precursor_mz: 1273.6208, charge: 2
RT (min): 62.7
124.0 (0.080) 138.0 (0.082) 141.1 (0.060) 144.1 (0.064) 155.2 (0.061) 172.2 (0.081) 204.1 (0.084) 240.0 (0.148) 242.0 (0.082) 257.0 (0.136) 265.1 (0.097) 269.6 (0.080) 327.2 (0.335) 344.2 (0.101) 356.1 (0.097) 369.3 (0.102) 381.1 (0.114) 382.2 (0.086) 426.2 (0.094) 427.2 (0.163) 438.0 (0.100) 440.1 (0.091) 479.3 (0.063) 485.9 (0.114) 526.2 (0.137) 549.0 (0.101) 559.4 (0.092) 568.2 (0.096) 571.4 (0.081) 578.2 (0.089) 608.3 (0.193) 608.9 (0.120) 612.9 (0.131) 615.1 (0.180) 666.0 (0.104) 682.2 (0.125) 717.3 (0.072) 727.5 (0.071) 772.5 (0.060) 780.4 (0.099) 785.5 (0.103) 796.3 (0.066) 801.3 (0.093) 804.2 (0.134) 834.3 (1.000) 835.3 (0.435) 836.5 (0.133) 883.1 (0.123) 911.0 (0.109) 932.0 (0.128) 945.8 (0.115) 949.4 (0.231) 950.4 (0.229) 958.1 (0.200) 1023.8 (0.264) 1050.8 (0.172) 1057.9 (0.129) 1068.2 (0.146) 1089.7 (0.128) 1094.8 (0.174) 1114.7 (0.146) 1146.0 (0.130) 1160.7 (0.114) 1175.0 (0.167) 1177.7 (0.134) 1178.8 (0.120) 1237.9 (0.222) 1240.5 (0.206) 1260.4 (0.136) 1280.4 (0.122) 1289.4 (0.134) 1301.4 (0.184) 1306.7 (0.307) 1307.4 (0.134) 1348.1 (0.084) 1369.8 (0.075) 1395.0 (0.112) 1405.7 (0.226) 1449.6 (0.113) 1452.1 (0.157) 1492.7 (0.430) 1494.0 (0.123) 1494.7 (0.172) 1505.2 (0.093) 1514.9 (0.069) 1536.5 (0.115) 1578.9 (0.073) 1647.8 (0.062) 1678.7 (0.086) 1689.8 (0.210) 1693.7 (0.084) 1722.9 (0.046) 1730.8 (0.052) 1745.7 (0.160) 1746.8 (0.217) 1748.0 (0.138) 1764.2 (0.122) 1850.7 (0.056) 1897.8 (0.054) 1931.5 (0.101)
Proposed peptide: VVQQASSTGPVSVEDIDPEGNYVR
Posterior probability: 0.99
Alternative assignments: none in contention
Mods: none | Calculated mass: 2545.2296 Da | Precursor mass error: -1.0 ppm | Matched intensity: 34% | Bond coverage: 11 of 23
Marked peaks: 608.3 = y5; 834.3 = y7; 949.4 = y8; 1177.7 = y10; 1306.7 = y11; 1405.7 = y12; 1492.7 = y13; 796.3 = y14^2; 1745.7 = y16; 327.2 = b3; 526.2 = b5; 801.3 = b8; 1240.5 = b13; 1369.8 = b14; 257.0 = y2-NH3; 438.0 = b4-NH3; 682.2 = b7-H2O; 427.2 = a4; 835.3 = y7 13C; 1178.8 = y10 13C

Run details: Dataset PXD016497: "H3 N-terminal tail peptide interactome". Organism(s): Xenopus laevis. Recorded for this sample: material: egg extract; extract: biotinylated H3.3 N-terminal tail peptide pull-down, streptavidin beads. The peptides result from digestion with trypsin. Setup: Orbitrap Fusion, HCD. Fragments were measured at unit resolution, so match them within 0.5 m/z.